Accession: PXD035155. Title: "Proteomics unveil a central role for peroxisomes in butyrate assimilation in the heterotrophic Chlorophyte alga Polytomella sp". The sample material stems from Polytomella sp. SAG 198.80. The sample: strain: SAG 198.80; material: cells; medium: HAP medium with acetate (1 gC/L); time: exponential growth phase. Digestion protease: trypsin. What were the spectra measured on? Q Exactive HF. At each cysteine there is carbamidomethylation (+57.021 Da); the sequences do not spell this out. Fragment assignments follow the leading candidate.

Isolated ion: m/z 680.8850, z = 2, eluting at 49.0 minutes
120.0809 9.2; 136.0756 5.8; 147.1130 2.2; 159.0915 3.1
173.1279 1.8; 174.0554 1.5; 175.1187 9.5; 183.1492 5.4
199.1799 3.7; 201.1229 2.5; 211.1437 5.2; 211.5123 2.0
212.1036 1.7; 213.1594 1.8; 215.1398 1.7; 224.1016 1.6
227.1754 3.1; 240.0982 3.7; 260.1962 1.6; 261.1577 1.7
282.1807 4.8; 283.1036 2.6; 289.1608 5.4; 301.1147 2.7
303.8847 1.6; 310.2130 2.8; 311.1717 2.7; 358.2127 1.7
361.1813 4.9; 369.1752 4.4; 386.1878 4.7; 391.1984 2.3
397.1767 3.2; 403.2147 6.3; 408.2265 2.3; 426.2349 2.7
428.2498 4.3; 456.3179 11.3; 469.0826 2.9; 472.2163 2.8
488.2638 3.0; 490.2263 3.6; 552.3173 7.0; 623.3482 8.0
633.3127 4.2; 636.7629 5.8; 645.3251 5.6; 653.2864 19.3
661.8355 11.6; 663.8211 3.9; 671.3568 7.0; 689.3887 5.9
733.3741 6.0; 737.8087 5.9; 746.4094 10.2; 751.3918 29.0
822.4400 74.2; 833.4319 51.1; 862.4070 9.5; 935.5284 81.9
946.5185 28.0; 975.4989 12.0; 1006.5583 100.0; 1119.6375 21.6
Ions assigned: 136.0756 = imm(Y) | 175.1187 = y1 | 183.1492 = internal-PL-CO | 211.1437 = internal-PL | 215.1398 = internal-LT | 224.1016 = b3-H2O | 282.1807 = internal-PLA | 403.2147 = y7-NH3²⁺ | 408.2265 = b5-H2O | 426.2349 = b5 | 552.3173 = y4 | 623.3482 = y5 | 822.4400 = y7 | 935.5284 = y8 | 1006.5583 = y9 | 1119.6375 = y10
Possible identities:
* GSPLALAQAYLTR: 0.99
Modified residues: none
Error: +3.2 ppm
Intensity explained: 51%
Bond coverage: 7 of 12
Neutral mass: 1359.755 Da
Order not fixed by the main ion series: G1-P3, A7-Q8, Y10-T12